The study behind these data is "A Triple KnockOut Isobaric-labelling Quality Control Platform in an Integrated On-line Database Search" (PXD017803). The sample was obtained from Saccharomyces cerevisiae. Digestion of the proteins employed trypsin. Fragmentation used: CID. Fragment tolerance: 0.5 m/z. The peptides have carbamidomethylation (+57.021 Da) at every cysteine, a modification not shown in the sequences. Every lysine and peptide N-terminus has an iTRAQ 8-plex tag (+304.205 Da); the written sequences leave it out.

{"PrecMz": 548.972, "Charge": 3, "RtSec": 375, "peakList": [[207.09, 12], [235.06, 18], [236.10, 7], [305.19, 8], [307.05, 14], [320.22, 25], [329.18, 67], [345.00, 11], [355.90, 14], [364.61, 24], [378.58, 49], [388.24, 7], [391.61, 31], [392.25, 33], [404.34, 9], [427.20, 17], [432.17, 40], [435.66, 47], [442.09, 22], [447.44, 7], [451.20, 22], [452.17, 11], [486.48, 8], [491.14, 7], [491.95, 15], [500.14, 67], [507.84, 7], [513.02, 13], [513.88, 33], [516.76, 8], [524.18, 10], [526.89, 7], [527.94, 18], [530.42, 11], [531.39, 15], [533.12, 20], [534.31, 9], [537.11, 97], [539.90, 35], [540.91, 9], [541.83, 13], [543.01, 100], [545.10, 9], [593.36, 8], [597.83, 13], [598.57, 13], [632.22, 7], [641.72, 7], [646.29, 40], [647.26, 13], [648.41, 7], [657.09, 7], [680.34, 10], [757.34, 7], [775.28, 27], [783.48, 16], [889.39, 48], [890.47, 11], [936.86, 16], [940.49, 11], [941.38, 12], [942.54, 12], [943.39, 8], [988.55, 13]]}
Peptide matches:
1. HTNVNETLSGLR 99%
Elemental formula: C62[13C]7H117N22[15N]O23
Calculated mass: 1643.8898 Da
Explained intensity: 47%
Backbone bonds with an ion: 8 of 11
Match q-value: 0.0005
From protein: GRASP65 homolog protein 1 (GRH1, Q04410)
Residues: 58-69
Taxon: Saccharomyces cerevisiae
Explained peaks: b_3^2 329.18, y_3 345.00, b_4^2 378.58, y_7^2 388.24, y_4 432.17, b_5^2 435.66, b_1 442.09, b_6-18^2 491.14, b_6^2 500.14, b_7-18^2 541.83, precursor-18^3 543.01, y_5 545.10, y_11-18^2 593.36, b_9-18^2 641.72, y_6 646.29, y_6+i 647.26, y_7-18 757.34, y_7 775.28, y_8 889.39, y_8+i 890.47, y_9 988.55